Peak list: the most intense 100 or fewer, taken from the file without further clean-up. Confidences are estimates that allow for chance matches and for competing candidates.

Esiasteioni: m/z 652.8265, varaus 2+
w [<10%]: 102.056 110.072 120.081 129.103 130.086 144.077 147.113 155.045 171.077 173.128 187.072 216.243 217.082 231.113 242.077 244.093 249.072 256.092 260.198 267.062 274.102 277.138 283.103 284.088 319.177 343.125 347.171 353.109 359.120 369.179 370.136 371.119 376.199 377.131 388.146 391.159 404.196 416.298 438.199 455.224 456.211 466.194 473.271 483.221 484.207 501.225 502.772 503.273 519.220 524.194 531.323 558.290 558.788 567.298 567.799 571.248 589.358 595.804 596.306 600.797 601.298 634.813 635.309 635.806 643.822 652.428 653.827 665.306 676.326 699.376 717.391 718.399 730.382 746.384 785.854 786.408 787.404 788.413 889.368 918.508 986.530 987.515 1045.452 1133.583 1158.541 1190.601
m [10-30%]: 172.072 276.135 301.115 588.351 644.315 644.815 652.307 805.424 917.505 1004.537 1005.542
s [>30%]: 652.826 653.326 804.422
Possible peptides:
* NGESLSEGDRLK - 99%
Modified residues: none | Mass error: +1.3 ppm | Matched intensity: 76% | Cleavages seen: 11 of 11 | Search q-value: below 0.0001 | Neutral mass: 1303.638 Da
Assigned peaks: 147.113: y1 +K, 260.198: y2 +L, 416.298: y3 +R, 531.323: y4 +D, 588.351: y5 +G, 717.391: y6 +E, 804.422: y7 +S, 917.505: y8 +L, 1004.537: y9 +S, 502.772: y9 2+, 1133.583: y10 +E, 567.298: y10 2+, 1190.601: y11 +G, 595.804: y11 2+, 172.072: b2 +NG, 301.115: b3 +E, 388.146: b4 +S, 501.225: b5 +L, 1045.452: b10, 1158.541: b11 +L, 129.103: y1-H2O, 130.086: y1-NH3, 699.376: y6-H2O, 786.408: y7-H2O, 986.530: y9-H2O, 987.515: y9-NH3, 558.290: y10-H2O 2+, 155.045: b2-NH3, 283.103: b3-H2O, 284.088: b3-NH3, 370.136: b4-H2O, 371.119: b4-NH3, 483.221: b5-H2O, 484.207: b5-NH3, 144.077: a2, 643.822: parent-H2O 2+, 644.315: parent-NH3 2+, 652.826: parent 2+, 187.072: int. GE, 217.082: int. ES, 256.092: int. GES-H2O, 274.102: int. GES, 102.056: imm E, 503.273: y9 2+ 13C, 558.788: y10-H2O 2+ 13C, 567.799: y10 2+ 13C, 589.358: y5 13C, 596.306: y11 2+ 13C, 644.815: parent-NH3 2+ 13C, 653.326: parent 2+ 13C, 653.827: parent 2+ 13C2, 718.399: y6 13C, 805.424: y7 13C, 918.508: y8 13C, 1005.542: y9 13C

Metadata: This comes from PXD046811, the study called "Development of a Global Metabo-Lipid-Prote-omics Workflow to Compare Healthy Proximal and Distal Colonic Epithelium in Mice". This sample is of Mus musculus origin. The sample: genotype: wild type; health: healthy. The protease here was trypsin. Fragmentation was carried out by HCD, with Q Exactive HF-X as the instrument.